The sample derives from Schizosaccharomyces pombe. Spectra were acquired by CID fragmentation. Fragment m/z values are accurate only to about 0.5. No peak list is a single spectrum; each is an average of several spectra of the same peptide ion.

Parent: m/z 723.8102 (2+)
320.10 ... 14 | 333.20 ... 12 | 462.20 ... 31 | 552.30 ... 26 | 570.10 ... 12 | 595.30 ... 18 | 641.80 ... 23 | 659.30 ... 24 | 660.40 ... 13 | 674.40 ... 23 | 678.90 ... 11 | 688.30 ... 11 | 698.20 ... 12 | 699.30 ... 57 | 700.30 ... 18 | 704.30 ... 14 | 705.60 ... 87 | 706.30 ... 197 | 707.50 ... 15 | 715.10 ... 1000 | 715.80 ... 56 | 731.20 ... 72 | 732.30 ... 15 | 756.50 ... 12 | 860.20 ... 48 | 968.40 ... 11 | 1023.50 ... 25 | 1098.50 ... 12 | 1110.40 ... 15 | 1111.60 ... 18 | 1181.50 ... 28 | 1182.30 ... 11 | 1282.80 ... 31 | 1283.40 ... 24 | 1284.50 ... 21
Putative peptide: QHASYEGPDEADK
Match probability: 99%
Protein match: DNA-directed RNA polymerase I subunit rpa1 (rpa1, P15398)
Protein positions: 1399-1411
Order not shown by the fragments: Q1-H2, A3-S4, P8-D9, E10-K13
Identified fragments: parent-18^2 = 715.10 | y7 = 731.20 | b6-17 = 699.30 | y8 = 860.20 | y4 = 462.20 | y11 = 1181.50 | y9 = 1023.50 | b12-17 = 1283.40 | y6 = 674.40 | b12-17 M+1 = 1284.50 | b6-17 M+1 = 700.30 | y7 M+1 = 732.30 | y11 M+1 = 1182.30